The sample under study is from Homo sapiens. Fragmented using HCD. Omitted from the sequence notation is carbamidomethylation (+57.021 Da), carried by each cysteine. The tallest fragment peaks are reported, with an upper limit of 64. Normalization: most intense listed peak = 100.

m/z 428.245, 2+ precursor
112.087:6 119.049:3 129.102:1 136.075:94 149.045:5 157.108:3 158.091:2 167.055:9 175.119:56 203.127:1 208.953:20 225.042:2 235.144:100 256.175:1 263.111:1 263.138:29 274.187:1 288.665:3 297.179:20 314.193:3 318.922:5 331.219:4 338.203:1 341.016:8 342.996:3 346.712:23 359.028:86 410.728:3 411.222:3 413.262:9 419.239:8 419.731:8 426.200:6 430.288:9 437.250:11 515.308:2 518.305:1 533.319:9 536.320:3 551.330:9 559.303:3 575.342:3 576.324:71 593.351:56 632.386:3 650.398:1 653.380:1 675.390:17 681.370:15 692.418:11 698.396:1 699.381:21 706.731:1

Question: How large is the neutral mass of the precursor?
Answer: With 1.00728 as the proton mass, (m/z − 1.00728) × 2 = 854.475 Da.

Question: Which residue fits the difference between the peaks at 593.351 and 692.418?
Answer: Gap of 99.067 observed, consistent with residue mass 99.068 for valine (V).

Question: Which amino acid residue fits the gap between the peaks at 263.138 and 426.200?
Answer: Difference 163.062, in line with tyrosine (Y) (residue mass 163.063).

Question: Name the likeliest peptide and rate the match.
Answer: YVYVRR
Conf.: 0.98

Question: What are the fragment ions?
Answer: 175.119 is y1; 331.219 is y2; 430.288 is y3; 593.351 is y4; 297.179 is y4²⁺; 692.418 is y5; 346.712 is y5²⁺; 263.138 is b2; 426.200 is b3; 681.370 is b5; 157.108 is y1-H2O; 158.091 is y1-NH3; 314.193 is y2-NH3; 413.262 is y3-NH3; 575.342 is y4-H2O; 576.324 is y4-NH3; 288.665 is y4-NH3²⁺; 675.390 is y5-NH3; 338.203 is y5-NH3²⁺; 235.144 is a2; 653.380 is a5; 419.239 is parent-H2O²⁺; 419.731 is parent-NH3²⁺; 256.175 is int(VR); 518.305 is int(VYVR); 112.087 is imm. R-NH3; 136.075 is imm. Y

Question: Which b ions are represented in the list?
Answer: b2, b3 and b5.